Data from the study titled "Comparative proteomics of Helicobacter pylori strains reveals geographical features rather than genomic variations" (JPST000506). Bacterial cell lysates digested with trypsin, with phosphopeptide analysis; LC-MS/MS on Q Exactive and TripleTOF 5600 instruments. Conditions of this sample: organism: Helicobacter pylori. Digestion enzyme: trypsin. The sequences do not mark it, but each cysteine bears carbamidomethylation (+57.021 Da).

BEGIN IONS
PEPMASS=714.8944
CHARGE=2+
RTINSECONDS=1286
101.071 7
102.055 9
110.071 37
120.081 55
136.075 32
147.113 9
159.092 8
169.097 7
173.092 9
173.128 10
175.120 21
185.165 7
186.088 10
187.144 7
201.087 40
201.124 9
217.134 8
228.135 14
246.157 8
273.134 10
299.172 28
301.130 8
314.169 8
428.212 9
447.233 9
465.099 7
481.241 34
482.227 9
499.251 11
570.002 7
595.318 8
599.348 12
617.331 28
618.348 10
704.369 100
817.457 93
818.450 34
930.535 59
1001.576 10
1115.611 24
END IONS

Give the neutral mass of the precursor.
Neutral mass = 2 × (m/z − 1.00728) = 1427.774 Da.

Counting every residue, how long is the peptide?
It has 14 residues.

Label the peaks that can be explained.
175.120  y1 +R
246.157  y2 +A
447.233  y4 +SN
617.331  y6 +GI
704.369  y7 +S
817.457  y8 +I
930.535  y9 +L
1001.576  y10 +A
1115.611  y11 +N
201.087  b2 +EA
314.169  b3 +L
428.212  b4 +N
499.251  b5 +A
481.241  b5-H2O
482.227  b5-NH3
595.318  b6-NH3
102.055  a1
173.092  a2
173.128  internal IS-CO
186.088  internal NA
201.124  internal IS
228.135  internal LN
299.172  internal ALN

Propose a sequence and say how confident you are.
EALNALISGISNAR
Confidence: firm

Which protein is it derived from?
phospholipase D (pld, A0A377RMW2, Helicobacter pylori), residues 36 to 49.

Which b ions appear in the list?
b2, b3, b4 and b5.

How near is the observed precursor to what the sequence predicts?
The calculated m/z is 714.8939, so the error is +0.7 ppm.

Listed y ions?
y1, y2, y4, y6, y7, y8, y9, y10 and y11.